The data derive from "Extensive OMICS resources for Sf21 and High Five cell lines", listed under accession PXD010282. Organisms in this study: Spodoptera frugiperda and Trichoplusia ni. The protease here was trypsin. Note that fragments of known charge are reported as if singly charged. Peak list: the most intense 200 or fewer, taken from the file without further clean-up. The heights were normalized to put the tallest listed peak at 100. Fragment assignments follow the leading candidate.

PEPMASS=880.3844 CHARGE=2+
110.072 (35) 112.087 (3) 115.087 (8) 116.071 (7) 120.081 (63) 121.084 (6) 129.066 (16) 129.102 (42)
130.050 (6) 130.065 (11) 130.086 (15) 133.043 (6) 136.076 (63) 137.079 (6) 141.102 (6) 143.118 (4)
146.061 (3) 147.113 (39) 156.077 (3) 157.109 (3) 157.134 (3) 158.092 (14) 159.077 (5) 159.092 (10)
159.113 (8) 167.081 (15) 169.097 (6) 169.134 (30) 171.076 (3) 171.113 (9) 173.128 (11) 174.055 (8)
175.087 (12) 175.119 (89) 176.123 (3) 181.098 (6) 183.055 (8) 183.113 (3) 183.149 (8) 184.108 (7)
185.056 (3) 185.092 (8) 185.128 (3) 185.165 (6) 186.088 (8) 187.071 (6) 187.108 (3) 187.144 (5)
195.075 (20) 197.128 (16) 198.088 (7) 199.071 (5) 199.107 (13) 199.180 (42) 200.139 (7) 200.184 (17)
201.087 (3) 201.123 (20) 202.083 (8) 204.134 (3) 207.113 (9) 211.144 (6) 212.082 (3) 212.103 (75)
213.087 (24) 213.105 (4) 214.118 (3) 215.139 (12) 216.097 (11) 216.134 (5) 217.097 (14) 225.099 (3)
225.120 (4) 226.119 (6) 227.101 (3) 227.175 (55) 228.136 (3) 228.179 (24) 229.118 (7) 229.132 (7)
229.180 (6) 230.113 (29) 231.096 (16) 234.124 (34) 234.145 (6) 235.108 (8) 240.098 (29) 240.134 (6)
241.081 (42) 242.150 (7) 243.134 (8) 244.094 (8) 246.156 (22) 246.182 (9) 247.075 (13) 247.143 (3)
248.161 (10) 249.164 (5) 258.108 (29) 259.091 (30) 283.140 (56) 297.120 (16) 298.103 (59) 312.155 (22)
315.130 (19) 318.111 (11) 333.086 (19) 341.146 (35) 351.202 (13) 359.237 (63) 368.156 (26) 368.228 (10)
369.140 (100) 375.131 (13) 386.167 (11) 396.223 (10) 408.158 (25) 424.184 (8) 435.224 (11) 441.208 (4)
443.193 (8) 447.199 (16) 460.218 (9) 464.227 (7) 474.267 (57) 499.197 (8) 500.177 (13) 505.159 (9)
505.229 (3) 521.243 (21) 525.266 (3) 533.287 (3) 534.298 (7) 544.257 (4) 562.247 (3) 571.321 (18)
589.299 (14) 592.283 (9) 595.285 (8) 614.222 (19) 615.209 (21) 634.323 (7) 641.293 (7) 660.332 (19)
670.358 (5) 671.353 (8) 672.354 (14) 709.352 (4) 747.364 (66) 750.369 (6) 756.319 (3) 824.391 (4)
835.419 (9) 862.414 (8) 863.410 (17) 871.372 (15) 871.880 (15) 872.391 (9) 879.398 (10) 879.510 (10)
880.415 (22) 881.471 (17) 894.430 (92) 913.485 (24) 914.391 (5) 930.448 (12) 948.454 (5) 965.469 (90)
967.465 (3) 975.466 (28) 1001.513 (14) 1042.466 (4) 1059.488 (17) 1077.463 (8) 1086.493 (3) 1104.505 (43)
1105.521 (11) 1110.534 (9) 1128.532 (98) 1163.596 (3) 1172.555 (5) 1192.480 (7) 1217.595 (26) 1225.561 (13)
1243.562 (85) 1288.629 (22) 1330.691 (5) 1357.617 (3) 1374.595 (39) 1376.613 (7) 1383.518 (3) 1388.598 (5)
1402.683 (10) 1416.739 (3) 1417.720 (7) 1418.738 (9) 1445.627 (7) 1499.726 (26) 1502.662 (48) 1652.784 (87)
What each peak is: 175.12 y(1) | 246.16 y(2) | 359.24 y(3) | 474.27 y(4) | 589.30 y(5) | 660.33 y(6) | 747.36 y(7) | 894.43 y(8) | 965.47 y(9) | 1128.53 y(10) | 1243.56 y(11) | 1374.60 y(12) | 1445.63 y(13) | 1502.66 y(14) | 258.11 b(2) | 315.13 b(3) | 386.17 b(4) | 157.11 y(1)-H2O | 158.09 y(1)-NH3 | 229.13 y(2)-NH3 | 240.10 b(2)-H2O | 241.08 b(2)-NH3 | 297.12 b(3)-H2O | 298.10 b(3)-NH3 | 368.16 b(4)-H2O | 369.14 b(4)-NH3 | 499.20 b(5)-H2O | 500.18 b(5)-NH3 | 614.22 b(6)-H2O | 615.21 b(6)-NH3 | 1383.52 b(13)-H2O | 230.11 a(2) | 871.37 prec-H2O²⁺ | 129.07 internal-GA | 157.13 internal-IA-CO | 159.08 internal-SA | 185.13 internal-IA | 187.07 internal-EG | 201.12 internal-DI-CO | 207.11 internal-YA-CO | 229.12 internal-DI | 235.11 internal-YA | 247.08 internal-MD | 318.11 internal-AMD | 375.13 internal-GAMD | 112.09 Imm-R-NH3 | 120.08 Imm-F | 136.08 Imm-Y | 121.08 Imm-F+i | 137.08 Imm-Y+i | 176.12 y(1)+i | 871.88 prec-H2O²⁺+i
Possible peptides:
1. QEGAMDYAFSADDIAR, high, 99%
Calculated mass: 1758.7519 Da
Intensity explained: 45%
Bonds covered: 14 of 15
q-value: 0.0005
Residues the ladder does not order: Q1-E2